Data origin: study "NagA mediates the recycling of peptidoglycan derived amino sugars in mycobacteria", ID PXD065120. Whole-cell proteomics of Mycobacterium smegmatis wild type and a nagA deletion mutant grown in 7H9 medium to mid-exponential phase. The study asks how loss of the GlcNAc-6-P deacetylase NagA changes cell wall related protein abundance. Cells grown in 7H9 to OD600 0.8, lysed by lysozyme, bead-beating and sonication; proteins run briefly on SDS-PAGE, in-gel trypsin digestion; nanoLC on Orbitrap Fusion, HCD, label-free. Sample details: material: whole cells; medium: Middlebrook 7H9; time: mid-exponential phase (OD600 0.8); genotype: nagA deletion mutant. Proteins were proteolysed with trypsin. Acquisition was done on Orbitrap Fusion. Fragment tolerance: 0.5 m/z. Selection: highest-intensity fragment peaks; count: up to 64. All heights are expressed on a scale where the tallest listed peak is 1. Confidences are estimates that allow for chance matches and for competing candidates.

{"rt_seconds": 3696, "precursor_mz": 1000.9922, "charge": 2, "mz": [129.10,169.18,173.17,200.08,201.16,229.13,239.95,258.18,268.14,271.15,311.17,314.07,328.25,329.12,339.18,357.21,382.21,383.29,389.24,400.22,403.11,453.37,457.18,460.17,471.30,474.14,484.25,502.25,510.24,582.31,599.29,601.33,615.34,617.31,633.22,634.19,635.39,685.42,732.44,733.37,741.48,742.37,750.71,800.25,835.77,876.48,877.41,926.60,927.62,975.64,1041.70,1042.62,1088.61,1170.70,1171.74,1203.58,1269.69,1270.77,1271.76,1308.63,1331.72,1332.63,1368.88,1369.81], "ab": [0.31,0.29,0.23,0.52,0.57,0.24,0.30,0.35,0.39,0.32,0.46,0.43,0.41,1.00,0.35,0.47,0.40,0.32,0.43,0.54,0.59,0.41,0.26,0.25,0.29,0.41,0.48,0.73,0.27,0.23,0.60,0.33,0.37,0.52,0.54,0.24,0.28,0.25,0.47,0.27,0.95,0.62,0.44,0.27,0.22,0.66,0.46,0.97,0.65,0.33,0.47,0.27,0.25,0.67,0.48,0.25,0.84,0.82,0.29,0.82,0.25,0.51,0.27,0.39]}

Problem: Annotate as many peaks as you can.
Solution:
- y1-H2O, 129.10
- a2, 173.17
- b2, 201.16
- b3-H2O, 311.17
- b3, 329.12
- b4-H2O, 382.21
- y3, 389.24
- b4, 400.22
- y4, 502.25
- b5-H2O, 510.24
- b6-NH3, 582.31
- b6, 599.29
- y5, 617.31
- y6, 732.44
- y6 M+1, 733.37
- y8, 876.48
- y8 M+1, 877.41
- y9, 975.64
- y10, 1088.61
- y11, 1203.58
- b14, 1269.69
- b14 M+1, 1270.77
- y13, 1331.72

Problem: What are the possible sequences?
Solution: AEQAQAAGADIVGSDDLIEK
Conf.: 0.99